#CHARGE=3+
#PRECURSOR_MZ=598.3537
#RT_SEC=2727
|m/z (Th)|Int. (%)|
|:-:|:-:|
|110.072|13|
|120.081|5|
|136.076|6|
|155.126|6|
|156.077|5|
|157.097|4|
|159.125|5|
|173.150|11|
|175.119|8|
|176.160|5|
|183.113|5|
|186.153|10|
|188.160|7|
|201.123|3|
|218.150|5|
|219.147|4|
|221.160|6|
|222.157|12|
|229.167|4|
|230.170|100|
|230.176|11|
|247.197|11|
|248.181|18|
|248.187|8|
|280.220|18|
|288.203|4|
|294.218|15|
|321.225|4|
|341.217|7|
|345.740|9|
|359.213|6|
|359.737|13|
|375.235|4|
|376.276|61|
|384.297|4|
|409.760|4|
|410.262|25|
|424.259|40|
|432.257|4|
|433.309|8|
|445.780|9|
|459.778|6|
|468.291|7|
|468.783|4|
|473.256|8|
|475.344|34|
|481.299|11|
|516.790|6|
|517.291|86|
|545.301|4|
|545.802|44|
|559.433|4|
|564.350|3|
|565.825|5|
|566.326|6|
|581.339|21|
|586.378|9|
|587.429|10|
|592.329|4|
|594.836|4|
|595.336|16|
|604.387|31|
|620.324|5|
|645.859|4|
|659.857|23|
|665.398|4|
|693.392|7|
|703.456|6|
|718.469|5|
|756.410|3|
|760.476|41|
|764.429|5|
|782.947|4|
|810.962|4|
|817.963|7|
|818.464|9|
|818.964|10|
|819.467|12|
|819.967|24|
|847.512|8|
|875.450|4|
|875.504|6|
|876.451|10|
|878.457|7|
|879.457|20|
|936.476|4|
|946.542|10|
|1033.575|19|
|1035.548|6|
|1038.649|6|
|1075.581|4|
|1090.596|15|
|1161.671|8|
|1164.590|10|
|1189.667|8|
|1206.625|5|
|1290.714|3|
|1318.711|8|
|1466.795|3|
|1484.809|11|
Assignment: (+229.16)-K(+229.16)MEADGVEVK(+229.16) (high)
Cleavages seen: 9 of 9; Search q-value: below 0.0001; Taxon: Homo sapiens; Measured neutral mass: 1792.039 Da; Order not shown by the fragments: none
Interpreted peaks: 230.170 (tag ion), 517.291 (b5++), 376.276 (y1), 545.802 (b6++), 760.476 (y5), 424.259 (b3++), 475.344 (y2), 604.387 (y3), 659.857 (b8++), 1033.575 (b5), 595.336 (b7++), 294.218 (b1++), 1090.596 (b6), 359.737 (b2++), 587.429 (b1), 946.542 (y7), 586.378 (y3-H2O), 1318.711 (b8), 1161.671 (a7), 1189.667 (b7), 847.512 (b3), 703.456 (y4), 459.778 (b4++), 875.504 (y6), 1206.625 (y9), 718.469 (b2), 157.097 (internal-GV), 559.433 (a1), 1075.581 (y8), 1290.714 (a8)

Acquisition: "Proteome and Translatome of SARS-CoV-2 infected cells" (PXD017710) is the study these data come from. The biological source of the sample is Homo sapiens. Recorded for this sample: run type: fraction series; material: cells; fraction: 4. Digestion was done with trypsin. Instrument: Q Exactive HF (fragmentation by HCD).